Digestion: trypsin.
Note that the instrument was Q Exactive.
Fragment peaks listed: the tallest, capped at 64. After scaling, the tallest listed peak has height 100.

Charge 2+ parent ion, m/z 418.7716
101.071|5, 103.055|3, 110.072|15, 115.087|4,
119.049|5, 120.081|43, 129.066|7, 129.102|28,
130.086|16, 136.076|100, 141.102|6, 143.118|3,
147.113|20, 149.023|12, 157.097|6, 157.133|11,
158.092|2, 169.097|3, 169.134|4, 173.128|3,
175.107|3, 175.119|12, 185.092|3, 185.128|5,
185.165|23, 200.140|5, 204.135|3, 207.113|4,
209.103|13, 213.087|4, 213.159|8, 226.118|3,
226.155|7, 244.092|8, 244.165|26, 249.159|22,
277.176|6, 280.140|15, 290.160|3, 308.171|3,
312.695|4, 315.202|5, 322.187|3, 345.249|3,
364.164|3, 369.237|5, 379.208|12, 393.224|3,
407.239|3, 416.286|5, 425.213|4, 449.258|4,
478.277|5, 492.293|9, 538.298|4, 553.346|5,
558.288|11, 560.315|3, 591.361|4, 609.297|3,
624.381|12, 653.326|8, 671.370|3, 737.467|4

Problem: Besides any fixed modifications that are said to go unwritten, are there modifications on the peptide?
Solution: No modifications to list.

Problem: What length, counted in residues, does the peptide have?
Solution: 8 amino acid residues.

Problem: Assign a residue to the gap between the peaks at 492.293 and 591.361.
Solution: They sit 99.068 apart, and that matches valine (V) (residue mass 99.068).

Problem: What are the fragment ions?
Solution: [(147.113, "y1 +K"), (345.249, "y3 +VV"), (416.286, "y4 +A"), (553.346, "y5 +H"), (277.176, "y5++"), (624.381, "y6 +A"), (312.695, "y6++"), (737.467, "y7 +L"), (369.237, "y7++"), (213.159, "b2 +VL"), (492.293, "b5 +AHA"), (591.361, "b6 +V"), (129.102, "y1-H2O"), (130.086, "y1-NH3"), (185.165, "a2"), (280.140, "internal AHA"), (308.171, "internal HAV"), (322.187, "internal LAH"), (379.208, "internal AHAV"), (393.224, "internal LAHA"), (407.239, "internal HAVV"), (110.072, "imm(H)")]

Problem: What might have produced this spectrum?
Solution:
  VLAHAVVK: near certain, 99%

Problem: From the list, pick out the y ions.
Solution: y1, y3, y4, y5, y6 and y7.

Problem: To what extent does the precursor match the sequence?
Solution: Calc. m/z 418.7713, error +0.8 ppm.

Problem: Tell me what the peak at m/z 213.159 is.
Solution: m/z 213.159 is labelled b2, which refers to the first 2 residues (VL), charge 1+.

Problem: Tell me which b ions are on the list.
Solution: b2, b5 and b6.